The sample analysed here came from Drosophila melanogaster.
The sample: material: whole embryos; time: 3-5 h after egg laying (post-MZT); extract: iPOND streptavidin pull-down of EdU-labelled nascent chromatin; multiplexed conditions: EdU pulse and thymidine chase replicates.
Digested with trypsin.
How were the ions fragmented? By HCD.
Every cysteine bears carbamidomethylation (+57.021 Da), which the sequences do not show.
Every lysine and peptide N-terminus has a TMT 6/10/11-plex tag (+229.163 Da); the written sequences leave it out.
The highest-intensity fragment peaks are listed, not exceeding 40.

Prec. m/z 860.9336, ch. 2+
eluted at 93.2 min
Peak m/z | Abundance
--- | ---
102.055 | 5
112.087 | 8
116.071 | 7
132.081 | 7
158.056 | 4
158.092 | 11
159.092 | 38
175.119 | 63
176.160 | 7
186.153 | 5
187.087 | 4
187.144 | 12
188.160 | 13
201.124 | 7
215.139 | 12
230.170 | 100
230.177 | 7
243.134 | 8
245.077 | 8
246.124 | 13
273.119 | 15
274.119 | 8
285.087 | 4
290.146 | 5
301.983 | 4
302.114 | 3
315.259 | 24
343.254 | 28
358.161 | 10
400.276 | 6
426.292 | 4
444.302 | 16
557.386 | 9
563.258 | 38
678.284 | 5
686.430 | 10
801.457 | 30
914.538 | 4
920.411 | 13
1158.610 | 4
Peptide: LTLEDLEDSWDR
Probability: 99%
Elemental formula: C72[13C]4H118N17[15N]O27 | Precursor error: +0.5 ppm | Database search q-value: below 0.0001 | Protein match: Pre-mRNA-processing-splicing factor 8 (Prp8, A1Z8U0) | Protein's organism: Drosophila melanogaster | Observed mass: 1719.853 Da
Annotation:
102.055  imm E
112.087  imm R-NH3
158.092  y1-NH3
159.092  imm W
175.119  y1
187.144  TL-CO internal
215.139  TL internal
230.170  intact tag
243.134  LE internal
245.077  ED internal
246.124  SW-CO internal
273.119  y2-NH3
274.119  SW internal
290.146  y2
302.114  WD internal
315.259  a1
343.254  b1
358.161  LED internal
426.292  b2-H2O
444.302  b2
557.386  b3
563.258  y4
678.284  y5
686.430  b4
801.457  b5
914.538  b6
920.411  y7
1158.610  b8